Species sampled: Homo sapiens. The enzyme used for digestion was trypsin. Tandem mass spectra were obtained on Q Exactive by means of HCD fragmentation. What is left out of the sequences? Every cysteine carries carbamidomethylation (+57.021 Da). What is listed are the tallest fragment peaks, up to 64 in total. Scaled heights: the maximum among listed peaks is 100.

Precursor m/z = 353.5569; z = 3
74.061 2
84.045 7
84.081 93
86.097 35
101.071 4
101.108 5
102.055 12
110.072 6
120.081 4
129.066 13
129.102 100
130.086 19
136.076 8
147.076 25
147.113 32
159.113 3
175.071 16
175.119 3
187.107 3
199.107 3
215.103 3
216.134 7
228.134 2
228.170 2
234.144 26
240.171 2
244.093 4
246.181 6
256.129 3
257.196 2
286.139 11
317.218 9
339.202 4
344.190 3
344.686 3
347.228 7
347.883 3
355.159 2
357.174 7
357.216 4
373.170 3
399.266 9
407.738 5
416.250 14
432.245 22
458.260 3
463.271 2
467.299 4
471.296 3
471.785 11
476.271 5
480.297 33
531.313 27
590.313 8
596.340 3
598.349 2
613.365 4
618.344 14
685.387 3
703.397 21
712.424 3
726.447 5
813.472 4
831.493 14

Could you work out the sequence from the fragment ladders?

The precursor ion (m/z 353.5569, charge 3+) has a neutral mass of 1057.649 Da.

For the y series, read from the C-terminus and start from water plus a proton (19.018):
y1 147.113: +128.095 = K
y2 234.144: +87.031 = S
y3 347.228: +113.084 = L/I
y4 476.271: +129.043 = E
y5 590.313: +114.042 = N
y6 703.397: +113.084 = L/I
y7 831.493: +128.096 = K
From the final y ion to the full peptide (MH+): 227.16 = possibly K + V (order not shown)

Together the steps give (227.16 Da)KLNELSK, with each open stretch written as its mass. Leu and Ile weigh the same, so both are written L.

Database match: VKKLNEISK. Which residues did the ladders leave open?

VK accounts for the 227.16 gap (calc. 227.163).
The whole peptide comes to 1057.650 Da, against 1057.649 measured.

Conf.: secure
Peak labels: y1 (147.113), y1++ (74.061), y2 (234.144), y3 (347.228), y4 (476.271), y5 (590.313), y6 (703.397), y7 (831.493), y7++ (416.250), y8++ (480.297), b2 (228.170), y1-H2O (129.102), y1-NH3 (130.086), y2-H2O (216.134), y4-H2O (458.260), y6-H2O (685.387), y7-NH3++ (407.738), y8-H2O++ (471.296), y8-NH3++ (471.785), p-NH3+++ (347.883), int LNE (357.174), imm(E-H2O) (84.045), imm(K-NH3) (84.081), imm(L/I) (86.097), imm(K) (101.108), imm(E) (102.055)